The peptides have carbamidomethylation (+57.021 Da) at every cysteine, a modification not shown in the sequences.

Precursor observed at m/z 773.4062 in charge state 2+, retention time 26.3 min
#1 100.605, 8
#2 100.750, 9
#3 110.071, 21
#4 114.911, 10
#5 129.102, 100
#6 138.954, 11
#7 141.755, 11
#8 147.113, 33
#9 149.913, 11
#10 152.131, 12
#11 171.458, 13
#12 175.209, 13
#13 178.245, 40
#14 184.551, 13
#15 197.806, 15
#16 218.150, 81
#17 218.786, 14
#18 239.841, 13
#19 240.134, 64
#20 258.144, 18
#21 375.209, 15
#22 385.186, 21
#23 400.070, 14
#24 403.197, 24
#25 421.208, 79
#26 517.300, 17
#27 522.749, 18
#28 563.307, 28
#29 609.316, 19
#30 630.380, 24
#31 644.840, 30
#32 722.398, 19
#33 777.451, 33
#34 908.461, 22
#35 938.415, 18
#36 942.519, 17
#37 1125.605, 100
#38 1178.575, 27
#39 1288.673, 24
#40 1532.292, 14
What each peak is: 147.113 y1; 218.150 y2; 517.300 y5; 630.380 y6; 777.451 y7; 1125.605 y10; 563.307 y10 2+; 1288.673 y11; 644.840 y11 2+; 258.144 b2; 421.208 b3; 385.186 b6 2+; 129.102 y1-H2O; 240.134 b2-H2O; 403.197 b3-H2O; 609.316 internal-PNHFI; 722.398 internal-PNHFII; 110.071 Imm-H
Best candidate: EKYPNHFIIADAK
Confidence in the match: firm
Alternative assignments: none in contention
Formula: C72H108N18O20
Calculated monoisotopic mass: 1544.7987 Da
Matched intensity: 68%
Backbone bonds with an ion: 7 of 12
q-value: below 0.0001
Species: Prevotella intermedia
Measured neutral mass: 1544.798 Da
Order taken from the database: E1-K2, P4-H6, I9-D11

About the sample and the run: The specimen is from Prevotella intermedia ATCC 25611 = DSM 20706. Conditions of this sample: strain: ATCC 25611. Proteins were cut into peptides with trypsin. Source instrument: Orbitrap Fusion Lumos.